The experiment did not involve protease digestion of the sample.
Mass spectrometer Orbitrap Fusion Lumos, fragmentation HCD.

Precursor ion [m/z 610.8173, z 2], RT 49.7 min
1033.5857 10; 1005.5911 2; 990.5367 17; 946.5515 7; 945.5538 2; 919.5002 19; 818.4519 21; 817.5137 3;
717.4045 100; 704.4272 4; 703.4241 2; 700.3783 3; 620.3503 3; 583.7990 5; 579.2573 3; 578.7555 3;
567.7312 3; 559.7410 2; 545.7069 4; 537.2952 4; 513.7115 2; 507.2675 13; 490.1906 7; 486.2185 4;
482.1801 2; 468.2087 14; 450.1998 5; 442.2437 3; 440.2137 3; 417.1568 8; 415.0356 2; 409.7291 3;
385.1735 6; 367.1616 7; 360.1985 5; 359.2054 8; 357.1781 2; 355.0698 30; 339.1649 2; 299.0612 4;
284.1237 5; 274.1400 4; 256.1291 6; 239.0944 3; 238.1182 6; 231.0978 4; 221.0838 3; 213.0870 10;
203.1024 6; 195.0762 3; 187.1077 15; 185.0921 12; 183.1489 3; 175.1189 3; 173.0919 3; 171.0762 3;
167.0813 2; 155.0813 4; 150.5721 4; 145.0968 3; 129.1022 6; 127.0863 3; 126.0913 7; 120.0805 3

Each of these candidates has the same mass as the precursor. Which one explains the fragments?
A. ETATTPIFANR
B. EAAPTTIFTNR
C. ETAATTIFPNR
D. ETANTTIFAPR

A
The b and y ion matches total 11 for A, 1 for B, 4 for C and 4 for D.

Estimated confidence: 99%
Peaks accounted for: y6+ = 717.4045, y7+ = 818.4519, y8+ = 919.5002, y9+ = 990.5367, y4+ = 507.2675, b2-H2O+ = 213.0870, y6++ = 359.2054, a2+ = 203.1024, b4-H2O+ = 385.1735, b3-H2O+ = 284.1237, y3+ = 360.1985, b5-H2O+ = 486.2185, b2+ = 231.0978, a3+ = 274.1400, int TA-H2O = 155.0813, y10-H2O++ = 537.2952, int TA = 173.0919, y1+ = 175.1189, y5+ = 620.3503, y7++ = 409.7291, F immonium = 120.0805, int TA-CO = 145.0968, y6-NH3+ = 700.3783